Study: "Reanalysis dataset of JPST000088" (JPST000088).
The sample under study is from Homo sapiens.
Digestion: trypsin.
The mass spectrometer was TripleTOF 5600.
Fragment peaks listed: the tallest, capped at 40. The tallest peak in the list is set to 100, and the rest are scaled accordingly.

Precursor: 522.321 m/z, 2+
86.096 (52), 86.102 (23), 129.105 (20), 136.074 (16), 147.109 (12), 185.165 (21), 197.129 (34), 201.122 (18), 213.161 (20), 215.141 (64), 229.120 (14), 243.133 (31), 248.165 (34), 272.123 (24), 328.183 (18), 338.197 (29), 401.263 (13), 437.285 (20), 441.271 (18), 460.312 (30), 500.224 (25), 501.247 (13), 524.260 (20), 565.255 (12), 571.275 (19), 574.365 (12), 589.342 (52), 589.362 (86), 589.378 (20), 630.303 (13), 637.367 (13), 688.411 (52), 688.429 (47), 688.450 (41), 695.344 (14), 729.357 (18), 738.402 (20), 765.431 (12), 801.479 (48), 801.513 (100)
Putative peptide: EILVEVLTK (99%)
Calculated monoisotopic mass: 1042.6274 Da
Share of listed intensity explained: 43%
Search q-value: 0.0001
Protein: Unconventional myosin-IXb (MYO9B, Q13459)
Species: Homo sapiens
Precursor neutral mass: 1042.627 Da
Order not fixed by the main ion series: E1-I2, V6-L7, T8-K9
Matched peaks:
imm(L/I) 86.096
a2 215.141
b2 243.133
y2 248.165
y7++ 401.263
b4-H2O 437.285
internal LVEV 441.271
y4 460.312
y5 589.362
y6 688.429
y7 801.513